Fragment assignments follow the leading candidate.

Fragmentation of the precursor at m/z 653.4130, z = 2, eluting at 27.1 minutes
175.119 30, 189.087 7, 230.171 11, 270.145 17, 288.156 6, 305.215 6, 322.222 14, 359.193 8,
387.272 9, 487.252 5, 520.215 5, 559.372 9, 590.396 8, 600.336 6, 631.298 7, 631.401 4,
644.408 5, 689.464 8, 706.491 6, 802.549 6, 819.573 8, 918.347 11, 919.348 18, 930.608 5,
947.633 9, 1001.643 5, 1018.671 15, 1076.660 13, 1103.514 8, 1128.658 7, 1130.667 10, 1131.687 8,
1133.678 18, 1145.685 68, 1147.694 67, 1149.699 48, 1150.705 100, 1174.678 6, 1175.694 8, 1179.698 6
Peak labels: y1 = 175.119, y3 = 706.491, y4 = 819.573, y5 = 947.633, y6 = 1018.671, y7++ = 559.372, b2 = 189.087, b3 = 288.156, b4 = 359.193, b5 = 487.252, b6 = 600.336, y2-NH3 = 590.396, y3-NH3 = 689.464, y4-NH3 = 802.549, y5-NH3 = 930.608, y6-NH3 = 1001.643, b3-H2O = 270.145, parent-H2O++ = 644.408, tag ion = 305.215
Potential peptides:
* STVAQLVK[TMTpro]R: very high
Modifications: a TMTpro tag on K8
Molecular formula: C51[13C]7H105N15[15N]2O16
Precursor error: +1.1 ppm
Matched intensity: 28%
Cleavages seen: 6 of 8
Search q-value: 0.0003
From protein: ATP synthase F(1) complex subunit alpha, mitochondrial (Atp5f1a, Q03265)
Measured neutral mass: 1304.811 Da
Residues whose order the peaks leave open: S1-T2, V7-K8

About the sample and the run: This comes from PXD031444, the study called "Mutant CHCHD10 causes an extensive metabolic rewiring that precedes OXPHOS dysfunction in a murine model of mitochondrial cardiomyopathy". The sample comes from Mus musculus. Proteins were subjected to digestion with trypsin. Acquisition details: instrument Orbitrap Fusion Lumos, fragmentation HCD.